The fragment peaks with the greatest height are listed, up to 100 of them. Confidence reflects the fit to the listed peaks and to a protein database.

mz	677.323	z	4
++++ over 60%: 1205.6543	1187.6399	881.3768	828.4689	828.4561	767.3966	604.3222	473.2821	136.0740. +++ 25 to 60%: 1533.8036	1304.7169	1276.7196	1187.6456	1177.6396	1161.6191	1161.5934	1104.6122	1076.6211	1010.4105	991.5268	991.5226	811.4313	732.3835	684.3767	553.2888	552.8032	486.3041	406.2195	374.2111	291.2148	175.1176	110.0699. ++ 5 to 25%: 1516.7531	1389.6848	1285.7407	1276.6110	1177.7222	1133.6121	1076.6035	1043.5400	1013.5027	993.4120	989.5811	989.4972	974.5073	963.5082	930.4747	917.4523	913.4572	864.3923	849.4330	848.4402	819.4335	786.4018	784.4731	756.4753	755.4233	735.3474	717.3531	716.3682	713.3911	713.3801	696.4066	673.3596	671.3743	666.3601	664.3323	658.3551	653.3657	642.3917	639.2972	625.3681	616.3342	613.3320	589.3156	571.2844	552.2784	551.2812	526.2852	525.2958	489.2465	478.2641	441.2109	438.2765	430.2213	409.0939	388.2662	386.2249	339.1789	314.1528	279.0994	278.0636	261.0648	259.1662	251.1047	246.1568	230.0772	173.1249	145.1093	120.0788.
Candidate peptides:
1) [+144.1021]-LIDRADYLTVNDYEC[+45.9877]QMVQAR, probability 99%
Mods: an iTRAQ 4-plex tag on the N-terminus and methylthio (MMTS) blocking on C15
Molecular formula: C112[13C]3H184N31[15N]O37S3
Intensity explained: 48%
Bond coverage: 15 of 20
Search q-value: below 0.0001
Neutral mass: 2705.263 Da
Peak assignments:
828.4689	b6
1205.6543	b9
604.3222	y5
881.3768	y7
473.2821	y4
136.0740	Imm-Y
767.3966	b12(2+)
1187.6456	b9-H2O
732.3835	y6
991.5268	b7
1104.6122	b8
1010.4105	y8
1304.7169	b10
374.2111	y3
811.4313	b6-NH3
175.1176	y1
1533.8036	b12
486.3041	b3
406.2195	b6-NH3(2+)
1076.6211	a8
552.8032	b8(2+)
278.0636	internal C[+45.9877]Q
246.1568	y2
230.0772	internal ND
145.1093	whole tag
993.4120	y8-NH3
974.5073	b7-NH3
696.4066	b5-NH3
1516.7531	b12-NH3
625.3681	b4-NH3
913.4572	b14(2+)

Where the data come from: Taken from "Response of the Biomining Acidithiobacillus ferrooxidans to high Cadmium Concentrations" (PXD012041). Sample: Acidithiobacillus ferrooxidans ATCC 53993. Sample details: strain: ATCC 53993; material: cells; itraq mix: control (114), adapted to 100 mM CdSO4 (115), 60 min shock in 75 mM CdSO4 (116). The protein sample was treated with trypsin for digestion. Mass spectrometer: TripleTOF 5600.